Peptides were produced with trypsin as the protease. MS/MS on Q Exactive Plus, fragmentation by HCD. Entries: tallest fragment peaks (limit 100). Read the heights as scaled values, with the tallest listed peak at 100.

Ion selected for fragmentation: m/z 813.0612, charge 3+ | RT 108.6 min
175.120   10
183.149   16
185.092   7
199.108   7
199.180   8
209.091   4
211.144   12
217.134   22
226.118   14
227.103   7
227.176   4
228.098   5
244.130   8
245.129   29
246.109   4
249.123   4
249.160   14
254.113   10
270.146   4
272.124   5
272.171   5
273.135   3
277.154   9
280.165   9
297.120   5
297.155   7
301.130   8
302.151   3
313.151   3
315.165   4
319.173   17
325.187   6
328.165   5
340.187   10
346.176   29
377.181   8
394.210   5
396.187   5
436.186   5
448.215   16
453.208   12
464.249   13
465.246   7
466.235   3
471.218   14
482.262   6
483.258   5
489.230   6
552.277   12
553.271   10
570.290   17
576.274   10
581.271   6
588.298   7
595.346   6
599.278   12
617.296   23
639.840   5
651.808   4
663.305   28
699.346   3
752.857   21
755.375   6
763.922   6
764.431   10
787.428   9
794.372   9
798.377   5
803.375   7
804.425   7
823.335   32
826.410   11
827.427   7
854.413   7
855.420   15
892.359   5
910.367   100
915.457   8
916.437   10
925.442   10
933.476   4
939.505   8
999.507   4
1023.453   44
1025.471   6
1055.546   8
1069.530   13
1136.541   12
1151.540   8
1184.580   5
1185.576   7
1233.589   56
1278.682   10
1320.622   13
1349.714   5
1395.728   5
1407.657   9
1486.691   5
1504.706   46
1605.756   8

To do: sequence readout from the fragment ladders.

Precursor m/z 813.0612, charge 3+, neutral mass 2436.162 Da.

y ladder, starting at 19.018 for water plus a proton, read from the C-terminus:
y1 175.120: +156.102 = R
y3 319.173: +144.053 = a gap (could be G + S, in either order)
y4 448.215: +129.042 = E
y5 576.274: +128.059 = Q
y6 663.305: +87.031 = S
y7 823.335: +160.030 = C(+57.02)
y8 910.367: +87.032 = S
y9 1023.453: +113.086 = L/I
y10 1136.541: +113.088 = L/I
y11 1233.589: +97.048 = P
y12 1320.622: +87.033 = S
y13 1407.657: +87.035 = S
y14 1504.706: +97.049 = P
y15 1605.756: +101.050 = T
Going from the last y ion to the whole peptide (MH+): 831.41 = an unresolved gap

The b ladder begins at 1.007 (a proton) and is read from the N-terminus:
b(n) 244.130: +243.123 = a gap (could be D + K, or R + S, in either order)
b(n) 315.165: +71.035 = A
b(n) 489.230: +174.065 = maybe S + S
b(n) 588.298: +99.068 = V
b(n) 933.476: +345.178 = an unresolved gap

b 588.298 plus y 1605.756 differs from the neutral mass plus two protons by 244.12 = a gap (could be F + P, or L/I + M, in either order)

Partial sequence: (243.123 Da)A(174.065 Da)V(244.12 Da)TPSSPLLSC(+57.02)SQE(144.053 Da)R. Read L as L or I.

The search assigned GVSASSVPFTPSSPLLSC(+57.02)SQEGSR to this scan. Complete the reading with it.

GVS weighs 243.122, for the gap of 243.123.
SS weighs 174.064, for the gap of 174.065.
PF weighs 244.121, for the gap of 244.12.
GS weighs 144.053, for the gap of 144.053.
Its calculated mass is 2436.159 Da, and the precursor gives 2436.162.

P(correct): 99%
Fragment ions:
175.120,y1+
183.149,internal-PL-CO
185.092,internal-PS
199.108,internal-TP
199.180,internal-LL-CO
211.144,internal-PL
217.134,internal-PF-CO
226.118,b3-H2O+
227.176,internal-LL
228.098,internal-SAS-H2O
244.130,b3+
245.129,internal-PF
246.109,internal-SAS
249.123,internal-FT
254.113,internal-PSS-H2O
272.124,internal-PSS
297.155,b4-H2O+
315.165,b4+
319.173,y3+
328.165,internal-PFT-H2O
346.176,internal-PFT
448.215,y4+
471.218,b6-H2O+
482.262,internal-PSSPL
489.230,b6+
570.290,b7-H2O+
576.274,y5+
588.298,b7+
595.346,internal-PSSPLL
617.296,y11++
651.808,y12-H2O++
663.305,y6+
752.857,y14++
794.372,y15-H2O++
803.375,y15++
823.335,y7+
892.359,y8-H2O+
910.367,y8+
915.457,b10-H2O+
916.437,y17-H2O++
925.442,y17++
933.476,b10+
1023.453,y9+
1136.541,y10+
1233.589,y11+
1320.622,y12+
1407.657,y13+
1486.691,y14-H2O+
1504.706,y14+
1605.756,y15+